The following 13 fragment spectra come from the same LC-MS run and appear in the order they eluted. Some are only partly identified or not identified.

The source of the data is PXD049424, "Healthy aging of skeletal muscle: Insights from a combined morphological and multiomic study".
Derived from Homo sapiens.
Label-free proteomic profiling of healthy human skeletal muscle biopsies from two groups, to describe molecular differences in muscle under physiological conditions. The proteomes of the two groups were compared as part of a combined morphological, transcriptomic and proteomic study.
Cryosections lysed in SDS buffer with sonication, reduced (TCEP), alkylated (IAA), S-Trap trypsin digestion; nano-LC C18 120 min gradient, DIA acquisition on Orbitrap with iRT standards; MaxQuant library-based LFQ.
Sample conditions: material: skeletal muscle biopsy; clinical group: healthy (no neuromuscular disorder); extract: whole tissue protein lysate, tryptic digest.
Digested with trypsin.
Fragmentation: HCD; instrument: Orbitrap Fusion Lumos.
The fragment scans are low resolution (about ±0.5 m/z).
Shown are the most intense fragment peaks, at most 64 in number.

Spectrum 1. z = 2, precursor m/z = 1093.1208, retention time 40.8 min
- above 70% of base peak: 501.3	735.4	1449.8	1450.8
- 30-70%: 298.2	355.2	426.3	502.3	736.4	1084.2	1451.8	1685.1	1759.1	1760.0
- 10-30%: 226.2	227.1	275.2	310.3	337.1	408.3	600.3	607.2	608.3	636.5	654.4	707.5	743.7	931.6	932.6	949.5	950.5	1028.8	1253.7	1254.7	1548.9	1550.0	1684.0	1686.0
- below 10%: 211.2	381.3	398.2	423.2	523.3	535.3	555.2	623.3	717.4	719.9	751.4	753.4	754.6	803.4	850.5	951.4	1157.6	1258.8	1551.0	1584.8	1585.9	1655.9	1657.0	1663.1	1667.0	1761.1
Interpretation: KPEAPIVPVPEAQEVVPEKK via the M+1 peak - secure, 98%
Modified residues: none
Explained intensity: 59%
Organism: Homo sapiens
Peaks accounted for:
y2: 275.2
y4: 501.3
y5: 600.3
y11: 1253.7
y13: 1449.8
y14: 1548.9
y16: 1759.1
b2: 226.2
b3: 355.2
b4: 426.3
b5: 523.3
b6: 636.5
b7: 735.4
b9: 931.6
b11: 1157.6
b14(2+): 743.7
b15: 1584.8
b16: 1684.0
b3-18: 337.1
b4-18: 408.3
b7-18: 717.4
b16-17: 1667.0
a4: 398.2
a7: 707.5
y19(2+) or b10: 1028.8
y4 M+1: 502.3
b7 M+1: 736.4
b9 M+1: 932.6
y11 M+1: 1254.7
b15 M+1: 1585.9
y16 M+1: 1760.0

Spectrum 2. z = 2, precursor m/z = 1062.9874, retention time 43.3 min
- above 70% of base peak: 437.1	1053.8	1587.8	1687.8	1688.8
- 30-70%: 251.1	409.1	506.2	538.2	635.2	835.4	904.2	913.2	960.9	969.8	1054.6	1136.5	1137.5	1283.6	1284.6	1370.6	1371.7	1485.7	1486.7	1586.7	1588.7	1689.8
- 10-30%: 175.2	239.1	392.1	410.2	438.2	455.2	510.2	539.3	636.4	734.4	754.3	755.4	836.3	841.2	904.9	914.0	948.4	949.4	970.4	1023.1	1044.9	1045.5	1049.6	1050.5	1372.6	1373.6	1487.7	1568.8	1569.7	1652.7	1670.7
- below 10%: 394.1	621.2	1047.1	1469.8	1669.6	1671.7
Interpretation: ADIHTTDSFSTLTVENCNR via the M+1 peak - probable, 90%
Organism: Homo sapiens
Peaks accounted for:
y1: 175.2
y3: 392.1
y4: 506.2
y5: 635.2
y6: 734.4
y7: 835.4
y8: 948.4
y9: 1049.6
y10: 1136.5
y11: 1283.6
y12: 1370.6
y13: 1485.7
y14: 1586.7
y15: 1687.8
y16(2+): 913.2
y17(2+): 969.8
b4: 437.1
b5: 538.2
b7: 754.3
y14-17: 1569.7
y15-17: 1670.7
b6-18: 621.2
b9-18: 970.4
a5: 510.2
parent-18(2+): 1053.8
b4 M+1: 438.2
b5 M+1: 539.3
y5 M+1: 636.4
y7 M+1: 836.3
y8 M+1: 949.4
y9 M+1: 1050.5
y11 M+1: 1284.6
y13 M+1: 1486.7
y14 M+1: 1587.8
y15-17 M+1: 1671.7
y15 M+1: 1688.8

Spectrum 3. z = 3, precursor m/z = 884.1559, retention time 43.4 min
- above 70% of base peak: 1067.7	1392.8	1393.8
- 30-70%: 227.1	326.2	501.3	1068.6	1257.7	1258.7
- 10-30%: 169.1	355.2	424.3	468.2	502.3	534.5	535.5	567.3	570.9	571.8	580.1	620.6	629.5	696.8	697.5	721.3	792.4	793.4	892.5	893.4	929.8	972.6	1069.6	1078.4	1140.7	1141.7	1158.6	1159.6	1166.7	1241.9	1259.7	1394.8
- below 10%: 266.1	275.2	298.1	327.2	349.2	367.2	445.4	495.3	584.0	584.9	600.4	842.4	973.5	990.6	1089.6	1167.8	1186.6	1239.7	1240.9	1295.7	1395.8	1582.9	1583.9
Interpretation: APPTKPEAPPATVPEVPQEIVPEKK via the M+1 peak - secure, 99%
Modified residues: none
Explained intensity: 68%
Organism: Homo sapiens
Peaks accounted for:
y2: 275.2
y4: 501.3
y5: 600.4
y7: 842.4
y9: 1067.7
y9(2+): 534.5
y10: 1166.7
y10(2+): 584.0
y11: 1295.7
y12: 1392.8
y12(2+): 696.8
y17(2+): 929.8
y20(2+): 1078.4
b2: 169.1
b3: 266.1
b4: 367.2
b5: 495.3
b7: 721.3
b8: 792.4
b9(2+): 445.4
b12: 1158.6
b12(2+): 580.1
b13: 1257.7
b13(2+): 629.5
b16: 1582.9
b4-18: 349.2
b12-18: 1140.7
b12-18(2+): 570.9
b13-18: 1239.7
b13-18(2+): 620.6
y4 M+1: 502.3
y9 M+1: 1068.6
b12-18 M+1: 1141.7
b12 M+1: 1159.6
y10 M+1: 1167.8
b13 M+1: 1258.7
y12 M+1: 1393.8
b16 M+1: 1583.9

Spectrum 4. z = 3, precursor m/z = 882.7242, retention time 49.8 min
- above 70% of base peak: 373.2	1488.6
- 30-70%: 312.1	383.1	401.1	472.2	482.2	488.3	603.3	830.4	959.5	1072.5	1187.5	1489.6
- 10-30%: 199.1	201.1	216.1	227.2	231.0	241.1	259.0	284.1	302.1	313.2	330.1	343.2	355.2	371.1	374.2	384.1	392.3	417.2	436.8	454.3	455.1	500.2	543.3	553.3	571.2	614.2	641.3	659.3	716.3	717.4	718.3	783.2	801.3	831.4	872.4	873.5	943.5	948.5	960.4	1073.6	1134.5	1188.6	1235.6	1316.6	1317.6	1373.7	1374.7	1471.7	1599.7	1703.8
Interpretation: EEAAVATEAASQN(deam)GEDLENLDDPEK - probable, 90%
Modified residues: deamidation on N13
Explained intensity: 80%
Organism: Homo sapiens
Peaks accounted for:
y3: 373.2
y4: 488.3
y5: 603.3
y6: 716.3
y7: 830.4
y8: 959.5
y9: 1072.5
y10: 1187.5
y11: 1316.6
y12: 1373.7
y13: 1488.6
y15: 1703.8
b2: 259.0
b3: 330.1
b4: 401.1
b4(2+): 201.1
b5: 500.2
b6: 571.2
b8: 801.3
b9: 872.4
b9(2+): 436.8
b10: 943.5
y3-18: 355.2
y14-17: 1599.7
b2-18: 241.1
b3-18: 312.1
b4-18: 383.1
b5-18: 482.2
b6-18: 553.3
a2: 231.0
a6: 543.3
a3 or y5(2+): 302.1
b10(2+) or a5: 472.2
y3 M+1: 374.2
b4-18 M+1: 384.1
y6 M+1: 717.4
y7 M+1: 831.4
b9 M+1: 873.5
y8 M+1: 960.4
y9 M+1: 1073.6
y10 M+1: 1188.6
y11 M+1: 1317.6
y12 M+1: 1374.7
y13 M+1: 1489.6

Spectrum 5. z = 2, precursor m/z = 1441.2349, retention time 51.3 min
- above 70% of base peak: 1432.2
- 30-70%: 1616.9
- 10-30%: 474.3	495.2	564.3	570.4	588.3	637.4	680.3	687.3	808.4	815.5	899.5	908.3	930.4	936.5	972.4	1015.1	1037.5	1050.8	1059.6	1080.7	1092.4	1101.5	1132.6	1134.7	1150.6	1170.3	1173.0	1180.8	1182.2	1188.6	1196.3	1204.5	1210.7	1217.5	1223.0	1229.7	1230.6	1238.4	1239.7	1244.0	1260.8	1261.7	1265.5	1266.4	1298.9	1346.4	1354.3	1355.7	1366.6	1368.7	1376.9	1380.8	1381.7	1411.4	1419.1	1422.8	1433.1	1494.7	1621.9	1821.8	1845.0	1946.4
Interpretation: ALQETHQQTLDDLQAEEDKVNILTK via the M+1 peak - favoured, 70%; ALQETHQQTLDDLQ(deam)AEEDKVNILTK - outside chance, 10%
Peaks accounted for for the first candidate:
y4: 474.3
y5: 588.3
y6: 687.3
y7: 815.5
y8: 930.4
y9: 1059.6
y10: 1188.6
b6: 680.3
b7: 808.4
b8: 936.5
b9: 1037.5
b10: 1150.6
b11: 1265.5
b12: 1380.8
b14: 1621.9
b16: 1821.8
b22(2+): 1260.8
y5-18: 570.4
b10-18: 1132.6
a8: 908.3
parent-18(2+): 1432.2
b12 M+1: 1381.7

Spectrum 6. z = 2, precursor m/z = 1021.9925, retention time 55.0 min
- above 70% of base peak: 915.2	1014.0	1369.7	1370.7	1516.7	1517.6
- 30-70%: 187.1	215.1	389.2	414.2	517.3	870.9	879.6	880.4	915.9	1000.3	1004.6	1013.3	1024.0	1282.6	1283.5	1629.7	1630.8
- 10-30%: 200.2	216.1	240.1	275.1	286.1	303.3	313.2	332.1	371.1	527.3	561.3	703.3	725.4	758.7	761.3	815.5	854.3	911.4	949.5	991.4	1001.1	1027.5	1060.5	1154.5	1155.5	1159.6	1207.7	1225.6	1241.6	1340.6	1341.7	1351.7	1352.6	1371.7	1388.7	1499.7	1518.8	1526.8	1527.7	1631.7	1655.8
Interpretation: TLAQLFSGAQTAEGEGAGGGAK + a sodium ion in place of a proton (+21.982 Da) (site open) - probable, 90%
Organism: Homo sapiens
Peaks accounted for:
y3: 275.1
y4: 332.1
y5: 389.2
y7: 517.3
y9: 703.3
y10: 854.3
y13: 1154.5
y14: 1225.6
y15: 1282.6
y16: 1369.7
y17: 1516.7
y18: 1629.7
y18(2+): 815.5
y19(2+): 879.6
y20(2+): 915.2
b2: 215.1
b3: 286.1
b4: 414.2
b5: 527.3
b7: 761.3
b13: 1340.6
b15: 1526.8
y2-18: 200.2
y5-18: 371.1
y16-18: 1351.7
y16-17: 1352.6
y17-17: 1499.7
a2: 187.1
parent-18(2+): 1013.3
y13 M+1: 1155.5
y15 M+1: 1283.5
b13 M+1: 1341.7
y16 M+1: 1370.7
y17 M+1: 1517.6
y18 M+1: 1630.8

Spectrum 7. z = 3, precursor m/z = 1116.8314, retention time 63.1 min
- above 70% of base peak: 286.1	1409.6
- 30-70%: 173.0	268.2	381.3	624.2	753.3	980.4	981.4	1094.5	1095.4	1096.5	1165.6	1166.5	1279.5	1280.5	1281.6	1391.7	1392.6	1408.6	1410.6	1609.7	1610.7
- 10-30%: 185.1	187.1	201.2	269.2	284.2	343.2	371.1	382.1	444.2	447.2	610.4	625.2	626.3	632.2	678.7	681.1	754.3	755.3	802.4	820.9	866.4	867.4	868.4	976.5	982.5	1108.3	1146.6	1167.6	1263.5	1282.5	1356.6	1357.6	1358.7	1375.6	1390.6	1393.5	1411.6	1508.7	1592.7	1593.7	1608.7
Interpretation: ALTIN[+0.9840]DADDTDAGTYTVTVENANNLECSSCVK - favoured, 70%; ALTINDADDTDAGTYTVTVENANNLECSSCVK via the M+1 peak - outside chance, 20%
Organism: Homo sapiens
Peaks accounted for for the first candidate:
y6: 626.3
y7: 755.3
y8: 868.4
y10: 1096.5
y13: 1410.6
y15: 1610.7
b2: 185.1
b3: 286.1
b11: 1146.6
b14: 1375.6
y12-18: 1263.5
y15-17: 1593.7
b3-18: 268.2
b4-18: 381.3
b14-18: 1357.6
y15-18 or b31-18(2+): 1592.7
b14-18 M+1: 1358.7
y13 M+1: 1411.6

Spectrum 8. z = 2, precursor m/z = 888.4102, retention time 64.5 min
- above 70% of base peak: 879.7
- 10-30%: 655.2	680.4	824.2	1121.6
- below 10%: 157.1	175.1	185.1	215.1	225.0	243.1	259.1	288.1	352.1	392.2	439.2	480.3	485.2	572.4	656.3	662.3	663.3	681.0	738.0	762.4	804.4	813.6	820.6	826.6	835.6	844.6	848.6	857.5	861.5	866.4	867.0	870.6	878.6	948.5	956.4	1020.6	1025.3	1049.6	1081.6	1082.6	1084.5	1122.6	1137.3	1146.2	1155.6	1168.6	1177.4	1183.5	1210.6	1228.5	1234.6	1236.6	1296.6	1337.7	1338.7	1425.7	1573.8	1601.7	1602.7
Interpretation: ETADTDTAEQVIASFR and a sodium ion in place of a proton (+21.982 Da), position not fixed by the fragments - probable, 90%
Organism: Homo sapiens
Peaks accounted for:
y1: 175.1
y4: 480.3
y7: 820.6
y9: 1020.6
y10: 1121.6
y11: 1236.6
y12: 1337.7
y14(2+): 762.4
b4: 439.2
b6: 655.2
b9: 956.4
b10: 1084.5
b11: 1183.5
b12: 1296.6
b15: 1601.7
y1-18: 157.1
y3-17: 392.2
a2: 225.0
a11: 1155.6
a15: 1573.8
parent-18(2+): 879.7
b6 M+1: 656.3
y10 M+1: 1122.6
y12 M+1: 1338.7
b15 M+1: 1602.7

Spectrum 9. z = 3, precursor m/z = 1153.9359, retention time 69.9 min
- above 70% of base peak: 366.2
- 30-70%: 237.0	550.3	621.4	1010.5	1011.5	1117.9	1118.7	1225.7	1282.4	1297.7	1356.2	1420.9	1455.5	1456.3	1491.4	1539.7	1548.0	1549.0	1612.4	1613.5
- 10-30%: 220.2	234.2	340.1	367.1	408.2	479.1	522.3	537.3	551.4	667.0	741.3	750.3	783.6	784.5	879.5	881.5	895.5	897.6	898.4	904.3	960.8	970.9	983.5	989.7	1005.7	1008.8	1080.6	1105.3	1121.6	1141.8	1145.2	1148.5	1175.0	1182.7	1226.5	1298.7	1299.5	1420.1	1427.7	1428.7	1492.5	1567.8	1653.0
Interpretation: VHELAAEFISKPQN[+0.9840]LEILEGEKAEFVCSISK - uncertain, 45%; VHELAAEFISKPQ[+0.9840]NLEILEGEKAEFVCSISK - outside chance, 20%; VHELAAEFISKPQNLEILEGEKAEFVCSISK via the M+1 peak - outside chance, 15%
Peaks accounted for for the first candidate:
y2: 234.2
y5: 537.3
y9: 983.5
y12: 1297.7
y14: 1539.7
y15: 1653.0
y18(2+): 1005.7
y20(2+): 1117.9
y23(2+): 1282.4
y25(2+): 1420.1
y26(2+): 1455.5
y26(3+): 970.9
y27(2+): 1491.4
y28(2+): 1548.0
y29(2+): 1612.4
b2: 237.0
b3: 366.2
b5: 550.3
b6: 621.4
b7: 750.3
b8: 897.6
b9: 1010.5
b21(2+): 1175.0
b30(3+): 1105.3
b8-18: 879.5
b18-18(2+): 1008.8
a5: 522.3
b14(2+) or y7: 783.6
y8-17 or b16-18(2+): 895.5
b16(2+) or y24(3+): 904.3
b11 or y22(2+): 1225.7
b3 M+1: 367.1
b5 M+1: 551.4
y12 M+1: 1298.7

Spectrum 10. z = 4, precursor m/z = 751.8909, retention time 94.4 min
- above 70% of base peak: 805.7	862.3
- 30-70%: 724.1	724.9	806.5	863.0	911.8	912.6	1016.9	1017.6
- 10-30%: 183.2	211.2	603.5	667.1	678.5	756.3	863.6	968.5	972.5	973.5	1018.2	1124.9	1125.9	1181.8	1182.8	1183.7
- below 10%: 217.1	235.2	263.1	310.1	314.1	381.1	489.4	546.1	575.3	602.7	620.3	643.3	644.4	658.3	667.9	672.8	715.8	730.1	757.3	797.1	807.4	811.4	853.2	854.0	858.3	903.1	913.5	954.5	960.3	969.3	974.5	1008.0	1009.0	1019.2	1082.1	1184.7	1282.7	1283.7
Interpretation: FDLGPLLSEPLVLYN(deam)QNLSNRPSFNR - uncertain, 40%; FDLGPLLSEPLVLYNQ(deam)NLSNRPSFNR - outside chance, 20%; FDLGPLLSEPLVLYNQN(deam)LSNRPSFNR - outside chance, 20%; FDLGPLLSEPLVLYNQNLSN(deam)RPSFNR - outside chance, 10%
Organism: Homo sapiens
Peaks accounted for for the first candidate:
y5: 620.3
y8(2+): 489.4
y11(2+): 667.1
y13(2+): 805.7
y14(2+): 862.3
y15(2+): 911.8
y16(2+): 968.5
y17(2+): 1016.9
y17(3+): 678.5
y19(2+): 1124.9
y20(2+): 1181.8
y22(3+): 858.3
b2: 263.1
b6: 643.3
b7: 756.3
b9: 972.5
b11: 1182.8
y15-18(2+): 903.1
b9-18: 954.5
a2: 235.2
b7 M+1: 757.3

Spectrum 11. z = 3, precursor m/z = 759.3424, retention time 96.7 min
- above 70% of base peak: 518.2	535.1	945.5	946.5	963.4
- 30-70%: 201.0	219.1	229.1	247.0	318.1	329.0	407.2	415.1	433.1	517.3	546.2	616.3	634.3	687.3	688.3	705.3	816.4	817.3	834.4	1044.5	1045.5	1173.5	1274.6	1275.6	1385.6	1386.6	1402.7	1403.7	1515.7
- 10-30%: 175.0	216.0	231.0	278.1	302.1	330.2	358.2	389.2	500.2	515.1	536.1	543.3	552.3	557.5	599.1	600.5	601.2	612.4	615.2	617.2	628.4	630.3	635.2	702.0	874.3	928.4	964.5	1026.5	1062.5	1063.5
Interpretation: MDADLSQLQTE[-18.0106]VEEAVQECR - outside chance, 20%; MDADLSQLQT[-18.0106]EVEEAVQECR - outside chance, 10%; MDADLSQLQTEVE[-18.0106]EAVQECR - outside chance, 5%
Peaks accounted for for the first candidate:
y1: 175.0
y2: 278.1
y3: 407.2
y4: 535.1
y5: 634.3
y6: 705.3
y7: 834.4
y8: 963.4
y9: 1062.5
y10: 1173.5
y11: 1274.6
y12: 1402.7
y12(2+): 702.0
y13: 1515.7
b2: 247.0
b3: 318.1
b4: 433.1
b5: 546.2
b8: 874.3
b10(2+): 552.3
y3-18: 389.2
b4-18: 415.1
b6-18: 615.2
b10-18(2+): 543.3
a2: 219.1
y4-17 or a5: 518.2
y4 M+1: 536.1
y5 M+1: 635.2
y8 M+1: 964.5
y11 M+1: 1275.6
y12 M+1: 1403.7

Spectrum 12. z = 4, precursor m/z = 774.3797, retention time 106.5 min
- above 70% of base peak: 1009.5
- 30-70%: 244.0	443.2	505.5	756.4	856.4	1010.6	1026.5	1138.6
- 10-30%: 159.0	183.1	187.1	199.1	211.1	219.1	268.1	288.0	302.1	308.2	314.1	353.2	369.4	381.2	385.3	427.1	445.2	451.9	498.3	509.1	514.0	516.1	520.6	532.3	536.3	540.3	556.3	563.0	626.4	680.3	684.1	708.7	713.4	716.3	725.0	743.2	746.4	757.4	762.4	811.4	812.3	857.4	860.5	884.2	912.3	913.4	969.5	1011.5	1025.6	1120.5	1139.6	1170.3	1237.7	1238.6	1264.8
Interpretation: AGVSDPSEILGPLTADDAFVEPTMDLSAFK via the M+1 peak - probable, 90%
Modified residues: none
Explained intensity: 37%
Organism: Homo sapiens
Peaks accounted for:
y3(2+): 183.1
y6: 680.3
y7: 811.4
y8: 912.3
y9: 1009.5
y9(2+): 505.5
y10: 1138.6
y11: 1237.7
b8: 743.2
b9: 856.4
b10: 969.5
b11: 1026.5
b16(2+): 762.4
b9 M+1: 857.4
y9 M+1: 1010.6
y10 M+1: 1139.6
y11 M+1: 1238.6

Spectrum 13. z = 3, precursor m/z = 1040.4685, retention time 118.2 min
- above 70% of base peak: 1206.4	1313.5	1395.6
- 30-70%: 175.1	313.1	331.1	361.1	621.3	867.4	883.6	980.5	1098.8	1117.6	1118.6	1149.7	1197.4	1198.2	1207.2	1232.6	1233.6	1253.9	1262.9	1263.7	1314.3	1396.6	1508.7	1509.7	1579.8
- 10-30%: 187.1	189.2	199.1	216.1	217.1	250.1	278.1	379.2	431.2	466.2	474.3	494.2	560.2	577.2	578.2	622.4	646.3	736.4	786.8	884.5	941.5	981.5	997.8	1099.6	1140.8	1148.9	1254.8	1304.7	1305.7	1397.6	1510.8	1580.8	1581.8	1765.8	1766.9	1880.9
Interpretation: DTNYTLN(deam)TDSLDWALYDHLMDFLADR - probable, 85%
Modified residues: deamidation on N7
Explained intensity: 70%
Organism: Homo sapiens
Peaks accounted for:
y1: 175.1
y3: 361.1
y4: 474.3
y5: 621.3
y6: 736.4
y7: 867.4
y8: 980.5
y9: 1117.6
y10: 1232.6
y11: 1395.6
y12: 1508.7
y13: 1579.8
y14: 1765.8
y14(2+): 883.6
y15: 1880.9
y16(2+): 997.8
y18(2+): 1098.8
y19(2+): 1148.9
y20(2+): 1206.4
y21(2+): 1262.9
y22(2+): 1313.5
b2: 217.1
b3: 331.1
b4: 494.2
y22-18(2+): 1304.7
b2-18: 199.1
b3-18: 313.1
b5-18: 577.2
a2: 189.2
a4: 466.2
y5 M+1: 622.4
y8 M+1: 981.5
y9 M+1: 1118.6
y10 M+1: 1233.6
y11 M+1: 1396.6
y12 M+1: 1509.7
y13 M+1: 1580.8
y14 M+1: 1766.9